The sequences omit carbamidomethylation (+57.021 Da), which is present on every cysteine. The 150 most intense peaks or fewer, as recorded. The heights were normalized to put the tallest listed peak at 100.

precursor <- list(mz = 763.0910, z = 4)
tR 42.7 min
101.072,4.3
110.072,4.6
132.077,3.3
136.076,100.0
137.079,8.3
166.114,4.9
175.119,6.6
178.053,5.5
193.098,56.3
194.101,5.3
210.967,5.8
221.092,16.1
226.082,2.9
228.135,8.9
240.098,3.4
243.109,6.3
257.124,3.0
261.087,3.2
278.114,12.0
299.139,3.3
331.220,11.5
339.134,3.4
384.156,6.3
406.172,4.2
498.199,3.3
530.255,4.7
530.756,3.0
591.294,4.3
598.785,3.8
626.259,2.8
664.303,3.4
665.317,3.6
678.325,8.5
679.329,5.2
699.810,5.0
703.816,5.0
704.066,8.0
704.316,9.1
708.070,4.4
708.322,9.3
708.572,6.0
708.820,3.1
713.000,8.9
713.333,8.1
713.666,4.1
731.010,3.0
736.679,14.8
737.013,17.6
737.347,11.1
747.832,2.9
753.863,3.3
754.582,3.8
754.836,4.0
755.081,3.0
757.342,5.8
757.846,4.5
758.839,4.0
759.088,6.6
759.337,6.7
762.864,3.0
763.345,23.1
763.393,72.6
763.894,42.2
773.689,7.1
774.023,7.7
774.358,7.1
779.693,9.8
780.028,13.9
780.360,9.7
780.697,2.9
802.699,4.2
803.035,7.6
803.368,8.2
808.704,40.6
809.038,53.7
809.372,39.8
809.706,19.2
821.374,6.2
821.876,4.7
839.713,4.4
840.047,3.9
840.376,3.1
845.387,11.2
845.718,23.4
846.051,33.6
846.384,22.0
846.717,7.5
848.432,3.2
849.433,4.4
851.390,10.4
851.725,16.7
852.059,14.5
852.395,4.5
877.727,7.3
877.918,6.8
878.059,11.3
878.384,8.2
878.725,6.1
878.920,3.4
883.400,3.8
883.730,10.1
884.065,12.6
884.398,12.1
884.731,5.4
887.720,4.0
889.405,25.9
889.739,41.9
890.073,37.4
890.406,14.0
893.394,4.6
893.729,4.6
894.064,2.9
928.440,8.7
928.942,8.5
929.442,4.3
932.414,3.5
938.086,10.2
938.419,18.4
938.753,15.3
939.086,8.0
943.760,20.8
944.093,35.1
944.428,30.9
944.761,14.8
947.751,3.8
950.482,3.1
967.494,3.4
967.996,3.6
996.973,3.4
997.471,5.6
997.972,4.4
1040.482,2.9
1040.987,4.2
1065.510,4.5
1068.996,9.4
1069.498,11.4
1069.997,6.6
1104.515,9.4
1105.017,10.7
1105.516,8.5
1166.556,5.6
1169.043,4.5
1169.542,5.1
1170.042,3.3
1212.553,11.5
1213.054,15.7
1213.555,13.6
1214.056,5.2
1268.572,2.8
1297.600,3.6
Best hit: GYYNQSEAGSHTLQWMHGCELGPDRR
How sure: high
Runners-up: none in contention
Mods: only the fixed ones; Elemental formula: C129H189N41O42S2; Mass error: -0.2 ppm; Backbone bonds with an ion: 18 of 25
Peak labels:
* 136.076 = immonium Y
* 193.098 = a2
* 809.038 = y21+++ isotope
* 889.739 = y23+++ isotope
* 808.704 = y21+++
* 809.372 = y21+++ 2nd isotope
* 890.073 = y23+++ 2nd isotope
* 944.093 = y24+++ isotope
* 944.428 = y24+++ 2nd isotope
* 889.405 = y23+++
* 943.760 = y24+++
* 809.706 = y21+++ 3rd isotope
* 737.013 = y19+++ isotope
* 851.725 = y22+++ isotope
* 221.092 = b2
* 1213.054 = y21++ isotope
* 944.761 = y24+++ 3rd isotope
* 736.679 = y19+++
* 852.059 = y22+++ 2nd isotope
* 890.406 = y23+++ 3rd isotope
* 780.028 = y20+++ isotope
* 1213.555 = y21++ 2nd isotope
* 278.114 = internal-YN
* 331.220 = y2
* 1212.553 = y21++
* 1069.498 = y18++ isotope
* 737.347 = y19+++ 2nd isotope
* 1105.017 = y19++ isotope
* 851.390 = y22+++
* 779.693 = y20+++
* 780.360 = y20+++ 2nd isotope
* 1068.996 = y18++
* 1104.515 = y19++
* 708.322 = y24++++ isotope
* 713.000 = y18+++
* 928.440 = y15++
* 928.942 = y15++ isotope
* 1105.516 = y19++ 2nd isotope
* 137.079 = immonium Y isotope
* 713.333 = y18+++ isotope
* 877.918 = y14++
* 759.337 = precursor-NH3++++ 2nd isotope
* 759.088 = precursor-NH3++++ isotope
* 175.119 = y1
* 1069.997 = y18++ 2nd isotope
* 384.156 = b3
* 243.109 = internal-NQ
* 821.374 = y13++
* 708.572 = y24++++ 2nd isotope
* 757.342 = y12++
* 997.471 = y16++ isotope
* 194.101 = a2 isotope
* 1214.056 = y21++ 3rd isotope
* 1169.542 = y20++ isotope
* 166.114 = y2++
* 821.876 = y13++ isotope
* 530.255 = y9++
* 110.072 = immonium H
* 757.846 = y12++ isotope
* 1169.043 = y20++
* 852.395 = y22+++ 3rd isotope
* 708.070 = y24++++
* 997.972 = y16++ 2nd isotope
* 929.442 = y15++ 2nd isotope
* 101.072 = immonium Q
* 1040.987 = y17++ isotope
* 406.172 = internal-YNQ
* 713.666 = y18+++ 2nd isotope
* 758.839 = precursor-NH3++++
* 598.785 = y10++
* 996.973 = y16++
* 664.303 = y11++
* 498.199 = b4
* 1170.042 = y20++ 2nd isotope
* 708.820 = y24++++ 3rd isotope
* 530.756 = y9++ isotope
* 1040.482 = y17++
* 780.697 = y20+++ 3rd isotope
* 626.259 = b5

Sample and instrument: Sample from Homo sapiens. U2OS cells expressing lysine-deficient tagged SUMO; SUMO conjugates purified, digested, SUMO-modified peptides enriched and analysed unfractionated and in fractions by nanoLC-MS/MS on a Q Exactive HF. Sample conditions: strain: U2OS; material: cells; method: Q Exactive HF; fraction: F4. Method used for fragmentation: HCD.